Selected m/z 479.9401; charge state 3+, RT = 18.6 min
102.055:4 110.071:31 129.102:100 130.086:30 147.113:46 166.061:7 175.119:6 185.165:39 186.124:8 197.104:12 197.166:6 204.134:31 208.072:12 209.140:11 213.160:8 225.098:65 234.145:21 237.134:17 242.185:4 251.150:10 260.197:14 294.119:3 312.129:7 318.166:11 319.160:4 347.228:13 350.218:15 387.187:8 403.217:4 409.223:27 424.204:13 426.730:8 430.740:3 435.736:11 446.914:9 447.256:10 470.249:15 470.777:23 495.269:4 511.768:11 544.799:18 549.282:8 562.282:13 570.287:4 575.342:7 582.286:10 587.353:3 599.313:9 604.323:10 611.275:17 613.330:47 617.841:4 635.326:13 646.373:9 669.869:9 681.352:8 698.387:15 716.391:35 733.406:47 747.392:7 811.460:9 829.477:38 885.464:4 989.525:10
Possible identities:
1. VLHVELGKDKDGK (confidence 99%)
Chemical formula: C63H108N18O20
Precursor mass error: -0.2 ppm
Intensity explained: 47%
Measured neutral mass: 1436.798 Da
Fragment ions:
m/z 147.113: y(1)
m/z 204.134: y(2)
m/z 319.160: y(3)
m/z 447.256: y(4)
m/z 562.282: y(5)
m/z 747.392: y(7)
m/z 430.740: y(8)^2
m/z 989.525: y(9)
m/z 495.269: y(9)^2
m/z 544.799: y(10)^2
m/z 613.330: y(11)^2
m/z 409.223: y(11)^3
m/z 669.869: y(12)^2
m/z 446.914: y(12)^3
m/z 213.160: b(2)
m/z 350.218: b(3)
m/z 617.841: b(11)^2
m/z 129.102: y(1)-H2O
m/z 130.086: y(1)-NH3
m/z 186.124: y(2)-H2O
m/z 604.323: y(11)-H2O^2
m/z 185.165: a(2)
m/z 102.055: immonium E
m/z 110.071: immonium H
Probable co-eluting peptide: SHSALDISK, 2+, precursor 479.25. Ions: b(2) 225.098, y(2) 234.145, b(3) 312.129, y(3) 347.228, y(5) 575.342, b(6) 611.275, y(6) 646.373, y(7) 733.406

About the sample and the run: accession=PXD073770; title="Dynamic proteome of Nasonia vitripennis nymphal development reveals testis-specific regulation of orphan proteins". Taxon: Nasonia vitripennis. The digest was prepared with trypsin. For these measurements the instrument was Q Exactive HF.